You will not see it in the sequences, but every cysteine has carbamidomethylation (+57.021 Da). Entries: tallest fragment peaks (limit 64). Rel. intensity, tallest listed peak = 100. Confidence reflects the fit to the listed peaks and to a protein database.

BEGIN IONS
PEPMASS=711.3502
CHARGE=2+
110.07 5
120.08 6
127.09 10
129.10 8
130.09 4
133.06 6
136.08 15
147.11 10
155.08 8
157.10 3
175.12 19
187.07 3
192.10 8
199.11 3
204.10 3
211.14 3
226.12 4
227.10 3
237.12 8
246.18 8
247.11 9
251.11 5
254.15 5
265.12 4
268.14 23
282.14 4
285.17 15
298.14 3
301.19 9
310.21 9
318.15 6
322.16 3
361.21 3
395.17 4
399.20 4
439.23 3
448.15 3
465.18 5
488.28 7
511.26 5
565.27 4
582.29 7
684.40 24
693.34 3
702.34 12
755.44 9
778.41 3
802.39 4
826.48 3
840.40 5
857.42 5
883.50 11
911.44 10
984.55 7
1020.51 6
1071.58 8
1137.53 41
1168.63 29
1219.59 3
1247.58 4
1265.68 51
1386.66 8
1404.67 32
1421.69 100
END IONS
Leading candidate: QRPEAFQFNER
How sure: 0.99
Alternative assignments: n/a
Formula: C62H92N20O19
Precursor mass error: +0.8 ppm
Matched intensity: 39%
Stretches of unproven order: Q1-R2, P3-E4, F6-Q7, F8-E10
Fragment ions: 1421.69 precursor; 1137.53 y(9); 268.14 b(2)-NH3; 175.12 y(1); 285.17 b(2); 702.34 precursor-H2O++; 911.44 y(7); 120.08 imm F; 511.26 b(4); 840.40 y(6); 857.42 b(7); 565.27 y(4); 1247.58 b(10); 1219.59 a(10); 298.14 int PEA

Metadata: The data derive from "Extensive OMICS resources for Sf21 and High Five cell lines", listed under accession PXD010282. Organisms in this study: Spodoptera frugiperda and Trichoplusia ni. Recorded for this sample: strain: Sf21; material: cells; extract: tryptic peptides, high pH reversed-phase prefractionated; method: MaxQuant Andromeda peak list, HCD FTMS. Cleavage enzyme: trypsin. Peaks come from MaxQuant's processed lists, in which most multiply charged fragments are given as 1+.